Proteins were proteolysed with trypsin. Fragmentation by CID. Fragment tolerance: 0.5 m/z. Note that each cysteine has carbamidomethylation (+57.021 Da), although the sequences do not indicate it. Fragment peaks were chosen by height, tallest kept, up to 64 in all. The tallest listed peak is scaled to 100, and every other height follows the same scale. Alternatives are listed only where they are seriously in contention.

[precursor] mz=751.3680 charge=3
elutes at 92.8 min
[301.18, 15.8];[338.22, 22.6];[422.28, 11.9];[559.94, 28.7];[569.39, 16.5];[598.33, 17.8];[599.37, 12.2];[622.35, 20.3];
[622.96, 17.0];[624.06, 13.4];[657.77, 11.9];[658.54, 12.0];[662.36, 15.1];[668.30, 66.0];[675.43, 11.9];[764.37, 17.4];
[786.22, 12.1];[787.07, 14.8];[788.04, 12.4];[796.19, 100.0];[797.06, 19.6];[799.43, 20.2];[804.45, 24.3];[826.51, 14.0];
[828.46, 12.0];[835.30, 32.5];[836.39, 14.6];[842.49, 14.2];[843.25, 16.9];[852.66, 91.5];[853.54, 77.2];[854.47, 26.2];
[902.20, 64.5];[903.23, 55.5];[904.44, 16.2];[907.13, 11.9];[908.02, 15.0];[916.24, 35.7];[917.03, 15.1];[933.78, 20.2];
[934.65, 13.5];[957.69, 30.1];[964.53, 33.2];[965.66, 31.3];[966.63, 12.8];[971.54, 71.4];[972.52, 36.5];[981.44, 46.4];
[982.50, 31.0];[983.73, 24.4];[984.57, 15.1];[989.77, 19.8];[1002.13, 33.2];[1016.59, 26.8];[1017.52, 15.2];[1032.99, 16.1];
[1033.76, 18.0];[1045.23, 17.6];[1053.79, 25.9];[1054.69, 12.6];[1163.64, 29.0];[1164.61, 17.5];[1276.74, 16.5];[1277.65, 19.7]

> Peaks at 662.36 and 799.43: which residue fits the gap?
The two peaks differ by 137.07; this matches histidine (H), residue mass 137.06.

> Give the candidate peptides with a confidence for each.
  YSAQVLHGDYHQGNLFFQK [firm]

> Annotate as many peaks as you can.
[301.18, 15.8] ?;[338.22, 22.6] ?;[422.28, 11.9] y3;[559.94, 28.7] y9++;[569.39, 16.5] y4;[598.33, 17.8] ?;[599.37, 12.2] ?;[622.35, 20.3] ?;
[622.96, 17.0] ?;[624.06, 13.4] ?;[657.77, 11.9] ?;[658.54, 12.0] ?;[662.36, 15.1] b6;[668.30, 66.0] y17+++;[675.43, 11.9] ?;[764.37, 17.4] ?;
[786.22, 12.1] b14++;[787.07, 14.8] ?;[788.04, 12.4] ?;[796.19, 100.0] y13++ or y6;[797.06, 19.6] ?;[799.43, 20.2] b7;[804.45, 24.3] ?;[826.51, 14.0] ?;
[828.46, 12.0] a8;[835.30, 32.5] ?;[836.39, 14.6] ?;[842.49, 14.2] b15++;[843.25, 16.9] ?;[852.66, 91.5] y14++;[853.54, 77.2] ?;[854.47, 26.2] ?;
[902.20, 64.5] y15++;[903.23, 55.5] ?;[904.44, 16.2] ?;[907.13, 11.9] b16-H2O++;[908.02, 15.0] ?;[916.24, 35.7] b16++;[917.03, 15.1] ?;[933.78, 20.2] ?;
[934.65, 13.5] ?;[957.69, 30.1] ?;[964.53, 33.2] ?;[965.66, 31.3] ?;[966.63, 12.8] ?;[971.54, 71.4] b9;[972.52, 36.5] b9 M+1;[981.44, 46.4] y8;
[982.50, 31.0] y8 M+1;[983.73, 24.4] ?;[984.57, 15.1] ?;[989.77, 19.8] b17++;[1002.13, 33.2] ?;[1016.59, 26.8] ?;[1017.52, 15.2] ?;[1032.99, 16.1] ?;
[1033.76, 18.0] ?;[1045.23, 17.6] ?;[1053.79, 25.9] b18++;[1054.69, 12.6] ?;[1163.64, 29.0] ?;[1164.61, 17.5] ?;[1276.74, 16.5] ?;[1277.65, 19.7] ?

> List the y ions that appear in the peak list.
y3, y4, y8, y9, y14, y15 and y17.

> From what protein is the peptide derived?
Homoserine kinase (thrB, Q6MLG6, Bdellovibrio bacteriovorus), residues 209 to 227.

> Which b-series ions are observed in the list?
b6, b7, b9, b14, b15, b16, b17 and b18.